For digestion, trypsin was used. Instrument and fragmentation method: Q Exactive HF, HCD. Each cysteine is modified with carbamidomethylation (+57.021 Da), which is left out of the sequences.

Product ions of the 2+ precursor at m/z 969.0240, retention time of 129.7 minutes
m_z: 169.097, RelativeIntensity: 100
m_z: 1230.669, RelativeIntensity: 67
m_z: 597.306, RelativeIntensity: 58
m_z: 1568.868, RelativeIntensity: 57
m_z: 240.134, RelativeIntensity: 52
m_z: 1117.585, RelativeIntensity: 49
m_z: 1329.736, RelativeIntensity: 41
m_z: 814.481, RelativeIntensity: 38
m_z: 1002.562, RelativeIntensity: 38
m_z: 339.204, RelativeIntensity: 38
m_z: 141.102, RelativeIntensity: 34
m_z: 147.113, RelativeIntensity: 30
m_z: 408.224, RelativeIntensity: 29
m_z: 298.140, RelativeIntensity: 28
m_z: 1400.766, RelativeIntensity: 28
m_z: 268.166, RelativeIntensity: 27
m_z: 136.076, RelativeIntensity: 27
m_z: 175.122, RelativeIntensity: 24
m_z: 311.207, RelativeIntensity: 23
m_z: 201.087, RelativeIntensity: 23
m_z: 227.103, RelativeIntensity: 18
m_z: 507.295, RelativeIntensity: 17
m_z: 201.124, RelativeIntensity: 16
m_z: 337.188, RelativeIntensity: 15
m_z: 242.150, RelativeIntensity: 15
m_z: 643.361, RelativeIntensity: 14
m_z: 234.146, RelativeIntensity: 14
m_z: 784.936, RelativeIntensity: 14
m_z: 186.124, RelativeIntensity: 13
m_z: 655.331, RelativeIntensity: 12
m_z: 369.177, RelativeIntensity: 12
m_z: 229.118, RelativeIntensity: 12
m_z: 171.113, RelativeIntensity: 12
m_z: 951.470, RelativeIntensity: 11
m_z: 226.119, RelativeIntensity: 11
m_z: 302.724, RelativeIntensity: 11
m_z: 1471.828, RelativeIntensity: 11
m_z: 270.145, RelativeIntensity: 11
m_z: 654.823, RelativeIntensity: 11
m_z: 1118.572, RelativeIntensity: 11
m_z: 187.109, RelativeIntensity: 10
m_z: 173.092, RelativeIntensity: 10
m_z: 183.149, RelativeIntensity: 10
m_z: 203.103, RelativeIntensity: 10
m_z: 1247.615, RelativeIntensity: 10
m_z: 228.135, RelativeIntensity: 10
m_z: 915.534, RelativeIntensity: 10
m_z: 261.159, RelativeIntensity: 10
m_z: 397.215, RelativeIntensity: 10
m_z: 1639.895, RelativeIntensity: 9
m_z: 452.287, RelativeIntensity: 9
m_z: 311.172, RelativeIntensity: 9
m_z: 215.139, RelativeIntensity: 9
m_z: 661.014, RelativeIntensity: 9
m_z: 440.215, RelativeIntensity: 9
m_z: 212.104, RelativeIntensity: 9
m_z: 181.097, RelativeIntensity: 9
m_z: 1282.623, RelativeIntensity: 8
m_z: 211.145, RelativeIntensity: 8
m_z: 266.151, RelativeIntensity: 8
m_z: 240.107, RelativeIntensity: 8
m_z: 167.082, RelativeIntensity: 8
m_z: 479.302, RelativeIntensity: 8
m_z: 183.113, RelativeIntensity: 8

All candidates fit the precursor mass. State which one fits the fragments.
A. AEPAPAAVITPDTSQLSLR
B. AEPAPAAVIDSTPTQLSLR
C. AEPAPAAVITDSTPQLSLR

Answer: B
b and y ion matches: 12 for A, 15 for B and 13 for C.

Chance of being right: 99%
Peak identities: y1 175.122, y7 814.481, y8 915.534, y9 1002.562, y10 1117.585, y11 1230.669, y12 1329.736, y13 1400.766, y14 1471.828, y15 1568.868, y15(2+) 784.936, y16 1639.895, b2 201.087, b3 298.140, b4 369.177, a2 173.092, a3 270.145, int. APA 240.134, int. AAV 242.150, int. PAP 266.151, int. APAA 311.172, int. PAPA 337.188, int. PAAV 339.204, int. PAPAA 408.224, int. PAAVI 452.287, int. PAPAAV 507.295